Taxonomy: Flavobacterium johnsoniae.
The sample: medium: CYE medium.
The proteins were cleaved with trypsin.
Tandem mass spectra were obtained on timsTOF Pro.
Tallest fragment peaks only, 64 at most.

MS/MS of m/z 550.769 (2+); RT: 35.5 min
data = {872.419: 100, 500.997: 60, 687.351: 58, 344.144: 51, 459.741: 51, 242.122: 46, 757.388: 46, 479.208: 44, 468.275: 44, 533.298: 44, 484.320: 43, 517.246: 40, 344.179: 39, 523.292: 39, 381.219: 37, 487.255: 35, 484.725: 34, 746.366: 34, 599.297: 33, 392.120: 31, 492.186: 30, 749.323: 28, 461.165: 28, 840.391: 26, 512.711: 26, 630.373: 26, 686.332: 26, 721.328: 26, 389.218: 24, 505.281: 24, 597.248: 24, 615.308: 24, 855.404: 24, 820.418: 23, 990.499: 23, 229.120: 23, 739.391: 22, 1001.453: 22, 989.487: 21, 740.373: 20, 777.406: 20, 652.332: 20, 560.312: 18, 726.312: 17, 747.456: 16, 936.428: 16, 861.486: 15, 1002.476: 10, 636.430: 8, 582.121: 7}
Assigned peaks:
mz,ion
229.120,b2
344.144,b3
381.219,y3
505.281,y5-H2O
523.292,y5
739.391,y7-H2O
740.373,y7-NH3
757.388,y7
855.404,y8-NH3
872.419,y8
936.428,b9-H2O
1001.453,y9
Sequence: VEDAYAAFSK
Confidence: 0.99
Next best: none found
Explained intensity: 27%
Source protein: UDP-3-O-acylglucosamine N-acyltransferase (lpxD, A0A1M5SPK6)
Position in protein: 77-86
Protein's organism: Flavobacterium johnsoniae
Order taken from the database: A4-Y5, F8-K10